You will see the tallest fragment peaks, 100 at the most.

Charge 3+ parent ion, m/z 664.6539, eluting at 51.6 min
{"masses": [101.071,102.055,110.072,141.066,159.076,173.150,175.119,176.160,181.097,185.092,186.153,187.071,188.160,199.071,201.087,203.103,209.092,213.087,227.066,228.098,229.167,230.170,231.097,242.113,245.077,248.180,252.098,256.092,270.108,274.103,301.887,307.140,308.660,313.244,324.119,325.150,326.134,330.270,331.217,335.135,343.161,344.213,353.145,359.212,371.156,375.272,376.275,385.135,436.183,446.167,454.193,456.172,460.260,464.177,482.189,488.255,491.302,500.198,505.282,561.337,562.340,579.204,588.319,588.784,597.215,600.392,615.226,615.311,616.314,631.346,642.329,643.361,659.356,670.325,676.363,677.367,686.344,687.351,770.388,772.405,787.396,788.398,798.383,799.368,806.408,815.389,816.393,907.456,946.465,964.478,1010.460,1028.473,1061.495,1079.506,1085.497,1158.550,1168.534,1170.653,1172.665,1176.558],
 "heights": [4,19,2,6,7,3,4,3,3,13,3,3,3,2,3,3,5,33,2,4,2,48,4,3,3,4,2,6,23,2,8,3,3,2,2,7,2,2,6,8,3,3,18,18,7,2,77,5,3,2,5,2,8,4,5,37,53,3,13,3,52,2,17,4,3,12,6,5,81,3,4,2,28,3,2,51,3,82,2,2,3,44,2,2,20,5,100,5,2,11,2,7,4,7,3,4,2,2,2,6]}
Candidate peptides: {"[TMT6plex]-EEQAEPDGTEDADK[TMT6plex]": 0.99}
PTMs: a TMT 6/10/11-plex tag on the N-terminus and a TMT 6/10/11-plex tag on K14; Elemental formula: C76[13C]8H132N18[15N]2O35; Explained intensity: 82%; Backbone bonds with an ion: 13 of 13; Protein: Myosin-6 (Myh6, Q02566); Position in protein: 371-384; Precursor neutral mass: 1990.940 Da; Order taken from the database: none
What each peak is: {"b5": 816.39, "b4": 687.35, "b3": 616.31, "y1": 376.28, "y2": 491.30, "y3": 562.34, "y4": 677.37, "whole tag": 230.17, "y5-H2O": 788.40, "b2": 488.26, "int PD": 213.09, "y4-H2O": 659.36, "int PDG": 270.11, "y5": 806.41, "immonium E": 102.06, "b1": 359.21, "a3": 588.32, "int PD-CO": 185.09, "y7": 964.48, "a2": 460.26, "b7": 1028.47, "y8": 1079.51, "int GT": 159.08, "int PDGT": 371.16, "a1": 331.22, "int PDGTED": 615.23, "y9": 1176.56, "int GT-H2O": 141.07, "int DGT-H2O": 256.09, "y6": 907.46, "y8-H2O": 1061.50, "y9-H2O": 1158.55, "y9++": 588.78, "int TE": 231.10, "immonium Q": 101.07, "int ED": 245.08, "int TE-CO": 203.10, "b4-NH3": 670.33, "int PDGTE": 500.20, "b8": 1085.50, "int DA": 187.07, "int AE": 201.09, "b5-H2O": 798.38, "y7-H2O": 946.47, "b5-NH3": 799.37, "b9-H2O": 1168.53, "int ED-H2O": 227.07, "int DGT": 274.10, "b7-H2O": 1010.46}

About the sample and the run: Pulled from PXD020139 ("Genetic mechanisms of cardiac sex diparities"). Sample species: Mus musculus. Experimental condition: material: heart; mixed conditions: sexes and strains or genotypes in one TMT set; fraction: 3. Digest: trypsin. Precursors were fragmented using HCD; instrument: Q Exactive HF.